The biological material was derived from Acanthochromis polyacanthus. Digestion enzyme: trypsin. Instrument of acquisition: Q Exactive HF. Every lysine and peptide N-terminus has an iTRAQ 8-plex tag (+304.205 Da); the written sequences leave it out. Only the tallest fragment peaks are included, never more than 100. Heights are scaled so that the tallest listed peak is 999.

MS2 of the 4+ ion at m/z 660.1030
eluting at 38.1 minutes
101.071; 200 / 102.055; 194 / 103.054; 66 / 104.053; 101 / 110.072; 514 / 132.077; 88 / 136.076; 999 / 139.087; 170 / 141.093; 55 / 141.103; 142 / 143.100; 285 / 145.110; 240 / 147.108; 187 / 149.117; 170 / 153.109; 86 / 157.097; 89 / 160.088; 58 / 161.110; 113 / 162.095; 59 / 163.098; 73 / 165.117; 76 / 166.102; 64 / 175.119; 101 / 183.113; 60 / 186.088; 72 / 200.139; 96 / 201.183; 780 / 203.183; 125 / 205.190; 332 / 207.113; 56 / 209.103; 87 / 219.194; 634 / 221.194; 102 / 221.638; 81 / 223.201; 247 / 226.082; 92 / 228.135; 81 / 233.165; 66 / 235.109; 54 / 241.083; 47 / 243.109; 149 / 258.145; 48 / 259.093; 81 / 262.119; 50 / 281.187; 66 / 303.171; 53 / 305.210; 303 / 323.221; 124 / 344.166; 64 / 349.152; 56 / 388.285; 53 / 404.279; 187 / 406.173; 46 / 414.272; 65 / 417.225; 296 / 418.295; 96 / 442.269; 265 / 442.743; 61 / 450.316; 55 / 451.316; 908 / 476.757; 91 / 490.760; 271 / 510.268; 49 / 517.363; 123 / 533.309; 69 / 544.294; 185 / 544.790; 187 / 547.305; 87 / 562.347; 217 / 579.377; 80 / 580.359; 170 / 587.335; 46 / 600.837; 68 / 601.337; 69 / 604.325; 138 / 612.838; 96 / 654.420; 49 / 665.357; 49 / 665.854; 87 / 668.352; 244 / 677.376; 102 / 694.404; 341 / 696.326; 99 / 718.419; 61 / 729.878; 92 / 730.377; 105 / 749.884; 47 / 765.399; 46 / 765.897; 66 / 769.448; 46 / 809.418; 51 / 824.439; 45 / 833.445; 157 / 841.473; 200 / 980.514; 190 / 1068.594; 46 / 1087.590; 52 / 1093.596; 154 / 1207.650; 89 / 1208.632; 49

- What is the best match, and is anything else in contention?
  HYLDFINQYANLFNEK
Chance of being right: 0.99
Alternative assignments: n/a

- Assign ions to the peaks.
  451.316	y1
580.359	y2
694.404	y3
841.473	y4
1068.594	y6
442.269	b1
221.638	b1^2+
303.171	b2^2+
718.419	b3
833.445	b4
417.225	b4^2+
980.514	b5
490.760	b5^2+
1093.596	b6
547.305	b6^2+
1207.650	b7
604.325	b7^2+
668.352	b8^2+
749.884	b9^2+
562.347	y2-18
677.376	y3-17
824.439	y4-17
414.272	a1
349.152	YAN internal
406.173	NQY internal
101.071	imm Q
102.055	imm E
110.072	imm H
136.076	imm Y
305.210	intact tag

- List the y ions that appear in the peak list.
  y1, y2, y3, y4 and y6.

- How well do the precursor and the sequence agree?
  The deviation from the calculated m/z of 660.1035 is -0.7 ppm.